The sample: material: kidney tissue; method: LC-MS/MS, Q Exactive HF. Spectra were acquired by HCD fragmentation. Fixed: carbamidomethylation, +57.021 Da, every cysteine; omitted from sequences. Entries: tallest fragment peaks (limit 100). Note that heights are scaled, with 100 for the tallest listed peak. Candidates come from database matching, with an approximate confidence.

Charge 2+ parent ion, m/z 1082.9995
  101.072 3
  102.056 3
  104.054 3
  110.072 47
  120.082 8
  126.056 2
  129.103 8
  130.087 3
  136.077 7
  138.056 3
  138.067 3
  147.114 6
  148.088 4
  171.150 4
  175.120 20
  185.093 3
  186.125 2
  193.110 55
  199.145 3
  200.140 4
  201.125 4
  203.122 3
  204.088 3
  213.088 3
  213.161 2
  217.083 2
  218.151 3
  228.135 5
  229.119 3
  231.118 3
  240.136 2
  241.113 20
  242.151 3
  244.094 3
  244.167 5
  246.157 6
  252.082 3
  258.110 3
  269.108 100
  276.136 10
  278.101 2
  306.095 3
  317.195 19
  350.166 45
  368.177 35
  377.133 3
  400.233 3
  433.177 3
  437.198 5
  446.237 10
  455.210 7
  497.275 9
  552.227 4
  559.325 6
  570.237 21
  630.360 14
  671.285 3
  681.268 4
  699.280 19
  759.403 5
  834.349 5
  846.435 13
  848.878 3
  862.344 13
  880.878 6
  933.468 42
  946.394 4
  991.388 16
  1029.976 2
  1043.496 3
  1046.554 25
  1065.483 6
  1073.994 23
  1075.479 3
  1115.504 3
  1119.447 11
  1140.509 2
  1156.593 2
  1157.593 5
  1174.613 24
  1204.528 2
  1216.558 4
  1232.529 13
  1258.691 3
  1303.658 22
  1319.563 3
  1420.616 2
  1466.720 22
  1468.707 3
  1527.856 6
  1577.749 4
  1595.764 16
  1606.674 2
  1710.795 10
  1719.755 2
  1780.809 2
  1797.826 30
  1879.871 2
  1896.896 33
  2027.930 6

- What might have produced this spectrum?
  1) HMVSDEYEQLSSEALEAAR, near certain

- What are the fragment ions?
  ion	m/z
y1+	175.120
y2+	246.157
y3+	317.195
y4+	446.237
y5+	559.325
y6+	630.360
y7+	759.403
y8+	846.435
y9+	933.468
y10+	1046.554
y11+	1174.613
y12+	1303.658
y13+	1466.720
y14+	1595.764
y15+	1710.795
y16+	1797.826
y17+	1896.896
y18+	2027.930
b2+	269.108
b3+	368.177
b4+	455.210
b5+	570.237
b6+	699.280
b7+	862.344
b8+	991.388
b9+	1119.447
b10+	1232.529
b11+	1319.563
b14+	1606.674
b15+	1719.755
y11-H2O+	1156.593
y11-NH3+	1157.593
y14-H2O+	1577.749
y16-NH3+	1780.809
y17-NH3+	1879.871
b3-H2O+	350.166
b4-H2O+	437.198
b5-H2O+	552.227
b6-H2O+	681.268
a2+	241.113
a6+	671.285
a7+	834.349
precursor-H2O++	1073.994
internal LS	201.125
internal MV-CO	203.122
internal SE	217.083
internal MV	231.118
internal QL	242.151
internal EQ	258.110
internal MVSD	433.177
imm(Q)	101.072
imm(E)	102.056
imm(M)	104.054
imm(H)	110.072
imm(Y)	136.077

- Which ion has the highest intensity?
  At m/z 269.108: b2+, corresponding to the first 2 residues (HM), charge 1+.